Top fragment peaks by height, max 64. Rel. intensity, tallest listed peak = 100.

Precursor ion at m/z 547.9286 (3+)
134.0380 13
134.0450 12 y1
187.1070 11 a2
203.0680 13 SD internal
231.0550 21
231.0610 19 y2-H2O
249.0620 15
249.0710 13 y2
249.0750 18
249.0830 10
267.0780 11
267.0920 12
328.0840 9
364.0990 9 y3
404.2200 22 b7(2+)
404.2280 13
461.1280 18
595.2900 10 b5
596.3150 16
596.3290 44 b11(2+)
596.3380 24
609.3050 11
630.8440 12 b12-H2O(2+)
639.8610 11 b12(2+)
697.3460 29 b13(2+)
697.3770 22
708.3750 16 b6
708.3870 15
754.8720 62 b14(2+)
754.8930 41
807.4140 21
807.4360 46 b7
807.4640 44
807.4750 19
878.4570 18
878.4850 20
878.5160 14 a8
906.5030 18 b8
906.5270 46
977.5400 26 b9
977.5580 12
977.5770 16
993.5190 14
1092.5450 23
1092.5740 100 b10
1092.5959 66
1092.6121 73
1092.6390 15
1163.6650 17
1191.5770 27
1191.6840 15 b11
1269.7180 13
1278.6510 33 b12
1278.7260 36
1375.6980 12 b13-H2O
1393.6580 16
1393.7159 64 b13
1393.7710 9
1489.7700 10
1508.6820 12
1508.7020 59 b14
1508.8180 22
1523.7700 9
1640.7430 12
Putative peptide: VDKDHLVVADVSDDD
Assignment confidence: 99%
PTMs: none
Molecular formula: C68H108N18O29
Mass error: +6.7 ppm
Bonds covered: 10 of 14
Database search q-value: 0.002
Protein: Neuronal cell adhesion molecule (NRCAM, Q92823)
Taxon: Homo sapiens
Observed mass: 1640.764 Da
Residues the ladder does not order: V1-H5

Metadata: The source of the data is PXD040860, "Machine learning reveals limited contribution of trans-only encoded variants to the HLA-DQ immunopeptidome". The biological source of the sample is Homo sapiens. The sample: run type: fraction series; strain: IHW09075; material: HLA-homozygous B lymphoblastoid cells; medium: RPMI with 15% fetal bovine serum and sodium pyruvate; extract: HLA-DQ-bound peptides (SPVL3 antibody affinity eluate); fraction: RP-HPLC fraction 18. The workflow contained no protease digestion step. The measurements were made on TripleTOF 5600.